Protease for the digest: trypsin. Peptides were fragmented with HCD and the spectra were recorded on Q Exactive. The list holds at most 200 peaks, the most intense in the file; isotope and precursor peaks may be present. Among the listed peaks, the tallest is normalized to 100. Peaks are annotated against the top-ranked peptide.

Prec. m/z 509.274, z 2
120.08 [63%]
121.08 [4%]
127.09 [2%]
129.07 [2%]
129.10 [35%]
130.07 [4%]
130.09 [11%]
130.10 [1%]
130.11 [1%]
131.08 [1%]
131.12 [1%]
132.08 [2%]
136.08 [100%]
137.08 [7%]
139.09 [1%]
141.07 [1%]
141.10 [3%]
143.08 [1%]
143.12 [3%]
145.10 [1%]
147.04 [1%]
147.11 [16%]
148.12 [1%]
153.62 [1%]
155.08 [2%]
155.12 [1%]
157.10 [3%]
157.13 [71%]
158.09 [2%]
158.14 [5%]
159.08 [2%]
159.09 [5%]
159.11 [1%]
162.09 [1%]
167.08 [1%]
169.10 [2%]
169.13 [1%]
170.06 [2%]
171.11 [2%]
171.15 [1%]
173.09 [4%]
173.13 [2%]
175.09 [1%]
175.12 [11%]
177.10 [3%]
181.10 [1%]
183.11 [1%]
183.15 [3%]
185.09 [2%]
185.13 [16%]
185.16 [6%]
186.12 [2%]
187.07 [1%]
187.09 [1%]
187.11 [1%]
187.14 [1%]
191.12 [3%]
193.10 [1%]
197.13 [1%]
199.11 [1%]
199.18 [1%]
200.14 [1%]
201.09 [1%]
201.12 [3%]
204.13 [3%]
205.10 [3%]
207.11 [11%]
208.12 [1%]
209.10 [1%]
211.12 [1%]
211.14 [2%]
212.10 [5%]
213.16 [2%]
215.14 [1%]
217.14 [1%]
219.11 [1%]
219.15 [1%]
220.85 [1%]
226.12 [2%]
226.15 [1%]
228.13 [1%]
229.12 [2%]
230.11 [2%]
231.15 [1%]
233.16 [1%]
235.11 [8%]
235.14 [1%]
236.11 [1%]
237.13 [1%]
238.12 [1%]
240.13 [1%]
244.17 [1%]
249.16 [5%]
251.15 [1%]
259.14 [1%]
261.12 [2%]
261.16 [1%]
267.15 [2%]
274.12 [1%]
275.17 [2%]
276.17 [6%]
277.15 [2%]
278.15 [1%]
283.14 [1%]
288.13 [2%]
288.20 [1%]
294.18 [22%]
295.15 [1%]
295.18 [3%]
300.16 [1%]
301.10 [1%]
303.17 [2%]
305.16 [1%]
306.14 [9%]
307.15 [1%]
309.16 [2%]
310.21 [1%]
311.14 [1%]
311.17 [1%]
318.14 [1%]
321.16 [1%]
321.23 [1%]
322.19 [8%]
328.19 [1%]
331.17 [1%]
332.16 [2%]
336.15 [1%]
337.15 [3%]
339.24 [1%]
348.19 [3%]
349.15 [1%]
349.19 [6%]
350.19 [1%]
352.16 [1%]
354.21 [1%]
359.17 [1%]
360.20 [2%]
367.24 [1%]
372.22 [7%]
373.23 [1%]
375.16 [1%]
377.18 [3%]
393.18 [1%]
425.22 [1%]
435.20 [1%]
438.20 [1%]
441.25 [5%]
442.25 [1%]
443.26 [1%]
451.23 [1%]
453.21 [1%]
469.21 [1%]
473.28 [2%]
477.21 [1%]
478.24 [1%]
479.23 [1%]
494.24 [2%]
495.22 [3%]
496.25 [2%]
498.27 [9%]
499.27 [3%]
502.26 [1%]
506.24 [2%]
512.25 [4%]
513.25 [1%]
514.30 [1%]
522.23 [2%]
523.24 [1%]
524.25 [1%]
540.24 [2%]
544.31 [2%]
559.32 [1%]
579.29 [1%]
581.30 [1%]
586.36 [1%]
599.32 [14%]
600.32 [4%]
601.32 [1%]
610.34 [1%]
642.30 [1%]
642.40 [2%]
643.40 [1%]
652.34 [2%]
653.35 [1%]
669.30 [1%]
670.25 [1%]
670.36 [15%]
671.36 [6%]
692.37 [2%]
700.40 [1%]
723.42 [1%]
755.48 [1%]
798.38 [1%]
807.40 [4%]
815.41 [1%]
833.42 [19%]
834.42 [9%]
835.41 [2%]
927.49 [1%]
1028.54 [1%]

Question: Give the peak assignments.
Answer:
imm F	120.08
imm F 13C	121.08
y1-H2O+	129.10
y1-NH3+	130.09
int(TG-CO)	131.08
imm Y	136.08
imm Y 13C	137.08
int(TG-H2O)	141.07
int(AT-CO)	145.10
y1+	147.11
y1+ 13C	148.12
int(AT-H2O)	155.08
a2+	157.13
a2+ 13C	158.14
int(TG)	159.08
int(AT)	173.09
int(GF-CO)	177.10
b2+	185.13
int(GF)	205.10
int(YA-CO)	207.11
int(YA-CO) 13C	208.12
int(ATG-H2O)	212.10
int(ATG)	230.11
int(YA)	235.11
int(YA) 13C	236.11
int(FF-CO)	267.15
y2-H2O+	276.17
y2-NH3+	277.15
int(TGF-H2O)	288.13
y2+	294.18
int(FF)	295.15
y2+ 13C	295.18
int(TGF)	306.14
int(TGF) 13C	307.15
int(YAT-H2O)	318.14
int(YAT)	336.15
b3+	348.19
int(GFF)	352.16
int(ATGF)	377.18
int(YATG)	393.18
y3+	441.25
y3+ 13C	442.25
int(TGFF)	453.21
y4+	498.27
y4+ 13C	499.27
b5-H2O+	502.26
y5-H2O+	581.30
y5+	599.32
y5+ 13C	600.32
y5+ 13C2	601.32
y6-H2O+	652.34
y6-H2O+ 13C	653.35
y6+	670.36
y6+ 13C	671.36
y7-H2O+	815.41
y7+	833.42
y7+ 13C	834.42

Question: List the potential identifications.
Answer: ALYATGFFK
Confidence: 99%
Also possible: -

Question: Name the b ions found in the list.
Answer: b2 and b3.

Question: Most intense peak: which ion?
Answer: m/z 136.08 corresponds to imm Y, i.e. the immonium ion of tyrosine.